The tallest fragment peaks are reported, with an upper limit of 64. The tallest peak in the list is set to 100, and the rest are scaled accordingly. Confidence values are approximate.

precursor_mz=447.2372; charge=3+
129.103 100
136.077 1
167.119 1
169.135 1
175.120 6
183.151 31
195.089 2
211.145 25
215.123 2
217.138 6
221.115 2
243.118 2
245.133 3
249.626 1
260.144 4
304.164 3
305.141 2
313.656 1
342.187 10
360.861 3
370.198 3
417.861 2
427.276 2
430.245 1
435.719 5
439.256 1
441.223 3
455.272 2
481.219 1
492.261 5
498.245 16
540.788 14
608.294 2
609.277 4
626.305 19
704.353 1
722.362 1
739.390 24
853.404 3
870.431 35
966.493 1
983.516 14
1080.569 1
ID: MKPLMLQGHER
P(correct): 0.99
Chemical formula: C57H98N18O15S2
Mass error: -0.2 ppm
Matched intensity: 69%
Cleavages seen: 9 of 10
Protein: Eukaryotic translation initiation factor 3 subunit I (LOC113494477, A0A7E5VK21)
Residues: 1-11
Protein's organism: Trichoplusia ni
Stretches of unproven order: M1-K2
Fragment annotation:
175.120 y1
183.151 internal PL-CO
195.089 internal GH
211.145 internal PL
217.138 internal LM-CO
221.115 y3++
243.118 b2-NH3
245.133 internal LM
249.626 y4++
260.144 b2
304.164 y2
305.141 y5-NH3++
313.656 y5++
342.187 internal PLM
360.861 y9+++
370.198 y6++
435.719 y7++
441.223 y3
455.272 internal PLML
481.219 y4-NH3
492.261 y8++
498.245 y4
540.788 y9++
608.294 y5-H2O
609.277 y5-NH3
626.305 y5
722.362 y6-NH3
739.390 y6
853.404 y7-NH3
870.431 y7
966.493 y8-NH3
983.516 y8
1080.569 y9

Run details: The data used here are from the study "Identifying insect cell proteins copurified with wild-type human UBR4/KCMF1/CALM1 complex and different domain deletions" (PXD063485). Sample source (organism): Trichoplusia ni. Experimental condition: strain: High Five cells; material: purified recombinant human UBR4/KCMF1/CALM1 complex with copurified insect proteins; extract: HisTrap affinity and size-exclusion purification. Proteins were proteolysed with trypsin. How were the spectra acquired? On Orbitrap Exploris 480, using HCD.